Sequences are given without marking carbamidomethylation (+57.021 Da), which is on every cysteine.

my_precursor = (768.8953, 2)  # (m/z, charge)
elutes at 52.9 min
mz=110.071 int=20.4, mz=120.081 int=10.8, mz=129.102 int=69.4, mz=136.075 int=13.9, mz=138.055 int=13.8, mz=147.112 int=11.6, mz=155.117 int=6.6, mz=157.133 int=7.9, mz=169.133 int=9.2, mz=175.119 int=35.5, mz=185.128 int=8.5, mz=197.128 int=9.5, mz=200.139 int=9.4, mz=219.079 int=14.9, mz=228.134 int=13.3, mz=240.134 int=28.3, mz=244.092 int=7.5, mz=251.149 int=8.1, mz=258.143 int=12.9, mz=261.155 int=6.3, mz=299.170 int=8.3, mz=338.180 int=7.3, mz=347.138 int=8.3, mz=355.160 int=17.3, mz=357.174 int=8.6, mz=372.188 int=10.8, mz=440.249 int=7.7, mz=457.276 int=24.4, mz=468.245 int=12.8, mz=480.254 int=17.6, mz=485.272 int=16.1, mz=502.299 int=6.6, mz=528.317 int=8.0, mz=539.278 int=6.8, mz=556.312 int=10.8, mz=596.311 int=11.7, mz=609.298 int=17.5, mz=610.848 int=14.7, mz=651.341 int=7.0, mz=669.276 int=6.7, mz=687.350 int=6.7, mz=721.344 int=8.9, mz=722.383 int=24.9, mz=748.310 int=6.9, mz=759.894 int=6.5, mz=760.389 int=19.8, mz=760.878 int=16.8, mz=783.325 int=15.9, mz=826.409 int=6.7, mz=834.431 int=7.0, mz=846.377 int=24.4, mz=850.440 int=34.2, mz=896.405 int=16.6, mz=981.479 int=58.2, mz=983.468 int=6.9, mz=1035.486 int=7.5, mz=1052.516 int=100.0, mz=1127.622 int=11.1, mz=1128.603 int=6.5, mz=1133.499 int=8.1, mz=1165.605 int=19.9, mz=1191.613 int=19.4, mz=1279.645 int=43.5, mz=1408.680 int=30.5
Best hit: KENIAMQLEAAYR - 0.99
PTMs: none
Precursor mass error: -0.4 ppm
Bonds covered: 11 of 12
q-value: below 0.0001
Species: Nasonia vitripennis
Annotated peaks: 1052.52 [y9], 981.48 [y8], 1279.65 [y11], 175.12 [y1], 850.44 [y7], 1408.68 [y12], 240.13 [b2-H2O], 722.38 [y6], 457.28 [a4], 1165.61 [y10], 760.39 [precursor-NH3++], 480.25 [y4], 609.30 [y5], 355.16 [b3-NH3], 485.27 [b4], 136.08 [imm(Y)], 228.13 [NI internal], 258.14 [b2], 468.25 [b4-NH3], 372.19 [b3], 556.31 [b5], 200.14 [NI-CO internal], 357.17 [ENI internal], 185.13 [IA internal], 299.17 [NIA internal], 157.13 [IA-CO internal], 1035.49 [y9-NH3], 244.09 [EN internal], 338.18 [y2], 539.28 [b5-NH3], 687.35 [b6], 759.89 [precursor-H2O++]

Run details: Source species: Nasonia vitripennis. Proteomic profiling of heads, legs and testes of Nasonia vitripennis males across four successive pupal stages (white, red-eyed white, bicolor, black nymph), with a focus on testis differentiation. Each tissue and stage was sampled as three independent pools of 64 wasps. Peptides were produced with trypsin as the protease. Instrument of acquisition: Q Exactive HF.